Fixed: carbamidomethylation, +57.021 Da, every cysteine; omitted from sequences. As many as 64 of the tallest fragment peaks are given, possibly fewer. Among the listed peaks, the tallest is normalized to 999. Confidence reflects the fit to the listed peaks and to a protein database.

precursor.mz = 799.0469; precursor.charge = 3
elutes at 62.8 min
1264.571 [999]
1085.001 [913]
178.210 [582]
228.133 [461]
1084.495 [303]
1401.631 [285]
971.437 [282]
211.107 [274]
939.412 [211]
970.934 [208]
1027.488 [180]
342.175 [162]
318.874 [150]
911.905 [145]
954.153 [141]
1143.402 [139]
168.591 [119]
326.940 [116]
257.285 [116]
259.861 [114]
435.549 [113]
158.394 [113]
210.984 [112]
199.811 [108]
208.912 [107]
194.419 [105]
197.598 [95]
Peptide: VQNLTQFYHPLDMFGEWNR, 90%
Modified residues: none
Chemical formula: C110H155N29O30S
Precursor error: -1.1 ppm
Intensity explained: 53%
Bond coverage: 6 of 18
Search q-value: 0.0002
Protein: Decaprenylphosphoryl-beta-D-ribose oxidase (dprE1, A0R607)
Observed mass: 2394.119 Da
Order not fixed by the main ion series: V1-Q2, T5-Y8, P10-D12, M13-R19
Fragment matches:
- 211.107: b2-NH3
- 228.133: b2
- 342.175: b3
- 911.905: y14-NH3^2
- 939.412: y7
- 970.934: y15^2
- 971.437: y15^2 M+1
- 1027.488: y16^2
- 1084.495: y17^2
- 1264.571: y10
- 1401.631: y11

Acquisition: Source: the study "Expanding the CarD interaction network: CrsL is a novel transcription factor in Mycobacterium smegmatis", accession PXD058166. organism=Mycolicibacterium smegmatis. The sample: material: cells; genotype: CarD-FLAG; treatment: anhydrotetracycline induction; dose: 1 ng/mL anhydrotetracycline; time: stationary phase (24 h); medium: Middlebrook 7H9 with 0.2% glycerol and 0.05% Tween 80; extract: anti-FLAG immunoprecipitation eluate. For digestion, trypsin was used. Fragmentation: HCD; instrument: Orbitrap Fusion Lumos.